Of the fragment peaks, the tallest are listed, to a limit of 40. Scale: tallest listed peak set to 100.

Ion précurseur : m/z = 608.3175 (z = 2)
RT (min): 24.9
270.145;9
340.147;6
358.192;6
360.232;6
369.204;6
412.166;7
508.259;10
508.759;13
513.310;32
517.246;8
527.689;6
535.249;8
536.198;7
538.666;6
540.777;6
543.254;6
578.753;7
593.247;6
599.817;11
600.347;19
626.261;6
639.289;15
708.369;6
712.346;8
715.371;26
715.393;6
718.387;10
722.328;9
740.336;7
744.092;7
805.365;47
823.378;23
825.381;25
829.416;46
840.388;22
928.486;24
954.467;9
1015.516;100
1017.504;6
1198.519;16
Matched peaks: 513.310 y5+, 600.347 y6+ +S, 715.371 y7+ +D, 358.192 y7++, 829.416 y8+ +N, 928.486 y9+ +V, 1015.516 y10+ +S, 508.259 y10++, 270.145 b3-H2O+
Leading candidate: TVSVNDSPLAGR
Match probability: 99%
Matched intensity: 45% | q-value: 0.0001 | Protein: Large ribosomal subunit assembly factor BipA (bipA, A0A0H3C6J8) | Protein's organism: Caulobacter vibrioides | Observed mass: 1214.620 Da | Cleavage: one end was not made by the enzyme

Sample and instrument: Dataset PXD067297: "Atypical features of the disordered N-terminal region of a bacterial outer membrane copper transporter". The sample comes from Caulobacter vibrioides NA1000. Proteins were cut into peptides with trypsin. Measurements were performed with timsTOF Pro as the instrument.